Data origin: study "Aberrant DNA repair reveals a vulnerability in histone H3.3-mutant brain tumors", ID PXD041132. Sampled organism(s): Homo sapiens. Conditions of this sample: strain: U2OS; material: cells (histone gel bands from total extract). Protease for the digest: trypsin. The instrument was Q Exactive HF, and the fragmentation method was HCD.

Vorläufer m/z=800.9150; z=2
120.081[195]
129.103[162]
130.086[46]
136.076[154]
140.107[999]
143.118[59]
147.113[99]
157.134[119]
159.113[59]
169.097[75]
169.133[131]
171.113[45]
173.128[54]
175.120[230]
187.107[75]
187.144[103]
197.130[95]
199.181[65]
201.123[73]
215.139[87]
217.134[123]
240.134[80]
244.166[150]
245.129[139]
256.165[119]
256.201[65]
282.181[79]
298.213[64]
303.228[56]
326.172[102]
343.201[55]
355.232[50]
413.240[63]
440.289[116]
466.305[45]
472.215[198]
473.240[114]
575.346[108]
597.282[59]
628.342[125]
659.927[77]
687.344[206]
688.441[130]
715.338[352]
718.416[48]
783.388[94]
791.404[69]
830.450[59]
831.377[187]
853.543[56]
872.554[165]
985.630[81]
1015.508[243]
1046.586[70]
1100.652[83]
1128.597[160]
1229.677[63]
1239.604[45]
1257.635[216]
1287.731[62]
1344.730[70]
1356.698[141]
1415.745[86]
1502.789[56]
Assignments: 175.120: y1 +R, 597.282: y4 +YMQ, 831.377: y6 +SF, 1015.508: y7 +K(prop), 1128.597: y8 +I, 1257.635: y9 +E, 1356.698: y10 +V, 245.129: b2 +FP, 473.240: b4 +VE, 1239.604: y9-18, 217.134: a2, 326.172: int(PVE), 120.081: immonium F, 136.076: immonium Y
Putative peptide: FPVEIK(prop)SFYMQR, 0.90
PTMs: propionylation on K6
Chemical formula: C76H113N17O19S
Intensity explained: 28%
Bonds covered: 7 of 11
Source protein: Asparagine--tRNA ligase, cytoplasmic (NARS1, O43776)
Position in protein: 440-451
Species: Homo sapiens
Neutral mass: 1599.815 Da